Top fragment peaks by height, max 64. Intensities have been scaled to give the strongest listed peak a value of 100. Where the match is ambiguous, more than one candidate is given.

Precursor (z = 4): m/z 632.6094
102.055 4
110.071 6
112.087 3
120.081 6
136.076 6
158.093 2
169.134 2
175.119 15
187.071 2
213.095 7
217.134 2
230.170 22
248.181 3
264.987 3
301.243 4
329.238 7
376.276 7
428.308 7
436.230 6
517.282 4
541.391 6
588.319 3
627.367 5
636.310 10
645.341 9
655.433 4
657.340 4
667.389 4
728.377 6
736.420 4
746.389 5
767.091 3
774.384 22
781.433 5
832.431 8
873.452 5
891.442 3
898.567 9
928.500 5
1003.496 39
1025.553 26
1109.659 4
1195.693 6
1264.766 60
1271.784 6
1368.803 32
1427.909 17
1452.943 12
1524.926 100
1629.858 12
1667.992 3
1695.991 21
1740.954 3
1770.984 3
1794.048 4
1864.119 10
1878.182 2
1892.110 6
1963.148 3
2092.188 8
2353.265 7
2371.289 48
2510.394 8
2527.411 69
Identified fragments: 175.119 (y1), 436.230 (y3), 636.310 (y5), 832.431 (y7), 1003.496 (y9), 1629.858 (y13), 329.238 (b1), 428.308 (b2), 541.391 (b3), 655.433 (b4), 898.567 (b6), 1524.926 (b10), 1695.991 (b12), 1892.110 (b14), 1963.148 (b15), 2092.188 (b16), 158.093 (y1-NH3), 301.243 (a1), 1667.992 (a12), 1864.119 (a14), 2527.411 (precursor), 627.367 (int PGK[+229.1629]N[+0.9840]), 102.055 (imm(E)), 112.087 (imm(R-NH3)), 120.081 (imm(F)), 230.170 (intact tag)
Best match: [+229.1629]-VVLNSRPGK[+229.1629]N[+0.9840]GNPVAENFR (confidence 98%)
Molecular formula: C105[13C]8H185N31[15N]2O32
Calculated monoisotopic mass: 2526.4072 Da
Precursor mass error: +0.5 ppm
Matched intensity: 52%
Bond coverage: 11 of 18
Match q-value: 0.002
Protein match: Prostaglandin reductase 2 (PTGR2, Q8N8N7)
Position in protein: 6-24
Species: Homo sapiens

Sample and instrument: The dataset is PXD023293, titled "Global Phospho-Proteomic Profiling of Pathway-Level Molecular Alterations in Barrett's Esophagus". The specimen is from Homo sapiens. Sample details: material: esophageal biopsy; multiplexed: Barrett's esophagus, paired adjacent normal and non-Barrett's control biopsies. The protease here was trypsin. Run on Q Exactive HF-X. The software merged each recognised isotope cluster into one peak at charge 1.